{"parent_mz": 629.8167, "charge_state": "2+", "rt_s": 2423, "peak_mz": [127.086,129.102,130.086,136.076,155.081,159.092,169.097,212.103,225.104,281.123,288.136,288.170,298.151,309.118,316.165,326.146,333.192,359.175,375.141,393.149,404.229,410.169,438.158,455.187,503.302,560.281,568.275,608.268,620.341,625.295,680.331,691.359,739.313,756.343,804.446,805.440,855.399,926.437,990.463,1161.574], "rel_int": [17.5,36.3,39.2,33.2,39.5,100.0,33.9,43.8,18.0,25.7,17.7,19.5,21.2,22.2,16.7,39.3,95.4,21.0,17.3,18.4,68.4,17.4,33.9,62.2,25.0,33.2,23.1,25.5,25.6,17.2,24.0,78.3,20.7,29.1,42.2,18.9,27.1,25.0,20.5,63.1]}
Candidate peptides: {"PGGNEIGMVAWK": "99%"}
PTMs: none | Chemical formula: C56H87N15O16S | Error: +1.0 ppm | Intensity explained: 77% | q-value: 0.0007 | Protein: Acetyl-CoA carboxylase 1 (Acaca, Q5SWU9) | Residues: 1651-1662 | Organism: Mus musculus
Peak labels:
- 333.192: y2
- 404.229: y3
- 503.302: y4
- 691.359: y6
- 804.446: y7
- 1161.574: y11
- 155.081: b2
- 212.103: b3
- 326.146: b4
- 455.187: b5
- 568.275: b6
- 625.295: b7
- 756.343: b8
- 855.399: b9
- 926.437: b10
- 129.102: y1-H2O
- 130.086: y1-NH3
- 316.165: y2-NH3
- 309.118: b4-NH3
- 438.158: b5-NH3
- 608.268: b7-NH3
- 739.313: b8-NH3
- 127.086: a2
- 298.151: a4
- 288.136: internal GMV
- 359.175: internal GMVA
- 159.092: immonium W

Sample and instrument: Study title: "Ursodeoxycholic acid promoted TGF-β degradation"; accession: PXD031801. The sample comes from Mus musculus. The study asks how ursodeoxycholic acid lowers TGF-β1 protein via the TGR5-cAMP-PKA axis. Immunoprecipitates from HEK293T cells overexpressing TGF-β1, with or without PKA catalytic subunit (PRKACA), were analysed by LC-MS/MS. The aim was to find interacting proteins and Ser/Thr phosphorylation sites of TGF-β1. Sample details: strain: HEK293T; material: immunoprecipitate from cells. The protease used was trypsin. The measurements used Orbitrap Fusion Lumos as the mass spectrometer and HCD for fragmentation.